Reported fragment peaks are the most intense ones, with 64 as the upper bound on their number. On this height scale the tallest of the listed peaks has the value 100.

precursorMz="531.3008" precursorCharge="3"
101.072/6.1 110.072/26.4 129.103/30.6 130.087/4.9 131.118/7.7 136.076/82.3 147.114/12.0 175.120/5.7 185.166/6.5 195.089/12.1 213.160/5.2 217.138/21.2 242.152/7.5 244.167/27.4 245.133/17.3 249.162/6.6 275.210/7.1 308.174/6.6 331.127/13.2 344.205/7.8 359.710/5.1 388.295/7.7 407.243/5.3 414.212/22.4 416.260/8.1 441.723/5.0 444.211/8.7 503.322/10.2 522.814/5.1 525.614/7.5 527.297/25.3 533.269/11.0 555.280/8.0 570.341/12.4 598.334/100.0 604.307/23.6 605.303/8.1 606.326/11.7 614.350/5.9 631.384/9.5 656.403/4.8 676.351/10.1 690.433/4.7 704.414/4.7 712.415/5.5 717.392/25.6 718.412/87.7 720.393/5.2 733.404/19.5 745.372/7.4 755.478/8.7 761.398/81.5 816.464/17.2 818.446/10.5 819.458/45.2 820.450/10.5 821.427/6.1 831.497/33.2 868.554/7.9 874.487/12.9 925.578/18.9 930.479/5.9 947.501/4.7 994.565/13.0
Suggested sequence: RQELAYLSQDLKK
Probability: 0.99
Molecular formula: C70H118N20O22
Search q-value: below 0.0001
Species: Acididesulfobacillus acetoxydans
Stretches of unproven order: R1-E3
Peak identities:
* 101.07 = Q immonium
* 129.10 = y1-H2O
* 130.09 = y1-NH3
* 136.08 = Y immonium
* 147.11 = y1
* 275.21 = y2
* 331.13 = int SQD
* 359.71 = y6(2+)
* 388.30 = y3
* 407.24 = y7-H2O(2+)
* 414.21 = b3
* 444.21 = int LSQD
* 503.32 = y4
* 527.30 = b4
* 570.34 = a5
* 598.33 = b5
* 614.35 = y5-NH3
* 631.38 = y5
* 718.41 = y6
* 733.40 = a6
* 761.40 = b6
* 831.50 = y7
* 874.49 = b7
* 994.57 = y8
Further peaks fit a co-eluting peptide: HGIVLLGEPK (2+, m/z 531.82): b2 195.09, y2 244.17, b3 308.17, y6 656.40, b7 690.43, y8 868.55, y9 925.58

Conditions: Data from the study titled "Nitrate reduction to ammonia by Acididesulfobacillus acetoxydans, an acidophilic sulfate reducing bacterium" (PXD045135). Taxonomy: Acididesulfobacillus acetoxydans. Experimental condition: strain: DSM 29876; material: cells; medium: anoxic basal medium with glycerol and yeast extract; time: mid-exponential phase; treatment: nitrate as electron acceptor (20 mM nitrate). The protein sample was treated with trypsin for digestion. The instrument was Orbitrap Exploris 480, and the fragmentation method was HCD.